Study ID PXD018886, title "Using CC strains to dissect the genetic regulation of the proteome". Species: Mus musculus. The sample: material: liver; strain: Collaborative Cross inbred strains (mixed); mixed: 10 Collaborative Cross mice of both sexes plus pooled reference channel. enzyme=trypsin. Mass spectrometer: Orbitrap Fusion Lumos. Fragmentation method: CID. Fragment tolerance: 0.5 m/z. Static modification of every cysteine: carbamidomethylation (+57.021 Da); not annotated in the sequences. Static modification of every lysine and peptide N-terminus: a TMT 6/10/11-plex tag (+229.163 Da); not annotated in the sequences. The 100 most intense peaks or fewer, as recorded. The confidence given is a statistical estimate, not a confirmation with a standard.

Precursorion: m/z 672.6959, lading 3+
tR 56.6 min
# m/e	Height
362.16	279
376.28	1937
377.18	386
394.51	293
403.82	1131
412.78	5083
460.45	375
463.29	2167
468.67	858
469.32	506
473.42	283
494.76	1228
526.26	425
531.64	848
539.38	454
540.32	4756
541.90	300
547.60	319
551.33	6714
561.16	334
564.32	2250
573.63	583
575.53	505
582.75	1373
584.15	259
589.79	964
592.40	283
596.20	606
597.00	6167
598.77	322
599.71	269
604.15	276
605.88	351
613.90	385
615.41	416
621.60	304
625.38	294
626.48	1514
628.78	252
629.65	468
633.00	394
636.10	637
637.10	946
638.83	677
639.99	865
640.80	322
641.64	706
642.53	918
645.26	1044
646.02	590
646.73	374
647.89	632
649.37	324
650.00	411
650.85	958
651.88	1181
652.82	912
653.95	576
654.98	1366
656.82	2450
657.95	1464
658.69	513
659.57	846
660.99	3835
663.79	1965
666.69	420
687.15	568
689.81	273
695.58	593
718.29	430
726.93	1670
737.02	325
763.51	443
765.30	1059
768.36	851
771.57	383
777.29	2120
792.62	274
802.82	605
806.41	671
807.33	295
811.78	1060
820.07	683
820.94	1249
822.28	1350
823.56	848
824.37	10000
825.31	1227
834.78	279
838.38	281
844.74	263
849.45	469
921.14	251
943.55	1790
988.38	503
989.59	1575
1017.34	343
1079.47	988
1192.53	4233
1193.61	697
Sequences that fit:
#1 YLMQGPCLPYTSK, 0.99
Modified residues: only the fixed ones
Theoretical neutral mass: 2015.0626 Da
Precursor error: +1.6 ppm
Intensity explained: 48%
Bonds covered: 9 of 12
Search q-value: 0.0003
Source protein: Dymeclin (Dym, Q8CHY3)
Protein positions: 201-213
Taxon: Mus musculus
Measured neutral mass: 2015.066 Da
Stretches of unproven order: Y1-M3, P6-C7
Assignments: y1 +K (376.28), y2 +S (463.29), y3 +T (564.32), y5 +PY (824.37), y5^2 (412.78), y6^2 +L (469.32), y9^2 +GPC (626.48), b3 +YLM (637.10), b4 +Q (765.30), b5 +G (822.28), b7 +PC (1079.47), b7^2 (540.32), b8 +L (1192.53), b8^2 (597.00), b9^2 +P (645.26), b10^2 +Y (726.93), b11^2 +T (777.29), b12^2 +S (820.94), y5-H2O (806.41), b11-H2O^2 (768.36), y1 13C (377.18), y5 13C (825.31), b8 13C (1193.61)